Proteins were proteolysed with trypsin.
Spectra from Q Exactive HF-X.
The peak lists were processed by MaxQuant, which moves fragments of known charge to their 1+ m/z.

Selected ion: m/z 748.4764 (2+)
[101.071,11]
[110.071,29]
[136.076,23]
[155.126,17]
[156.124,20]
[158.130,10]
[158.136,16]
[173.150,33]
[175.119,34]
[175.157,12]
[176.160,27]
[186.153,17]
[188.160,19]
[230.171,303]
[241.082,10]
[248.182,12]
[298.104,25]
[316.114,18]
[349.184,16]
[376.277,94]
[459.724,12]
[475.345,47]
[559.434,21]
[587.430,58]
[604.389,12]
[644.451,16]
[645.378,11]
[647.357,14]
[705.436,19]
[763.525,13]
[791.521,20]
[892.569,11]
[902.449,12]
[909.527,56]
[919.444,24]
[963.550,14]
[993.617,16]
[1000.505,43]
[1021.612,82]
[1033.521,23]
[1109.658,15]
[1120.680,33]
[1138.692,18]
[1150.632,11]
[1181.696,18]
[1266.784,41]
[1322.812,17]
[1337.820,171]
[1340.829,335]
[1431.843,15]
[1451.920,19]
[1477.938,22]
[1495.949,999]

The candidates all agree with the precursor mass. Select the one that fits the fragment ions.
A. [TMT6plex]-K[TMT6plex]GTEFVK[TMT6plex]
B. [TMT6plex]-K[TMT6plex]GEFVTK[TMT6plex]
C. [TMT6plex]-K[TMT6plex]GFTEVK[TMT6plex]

The peptide is [TMT6plex]-K[TMT6plex]GFTEVK[TMT6plex] (C).

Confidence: 99%
What each peak is: whole tag (230.171) | y1+ (376.277) | y2+ (475.345) | a1+ (559.434) | b1+ (587.430) | y3+ (604.389) | b2+ (644.451) | y4+ (705.436) | a3+ (763.525) | b3+ (791.521) | b4+ (892.569) | y6+ (909.527) | a5+ (993.617) | b5+ (1021.612) | b6+ (1120.680) | precursor+ (1495.949)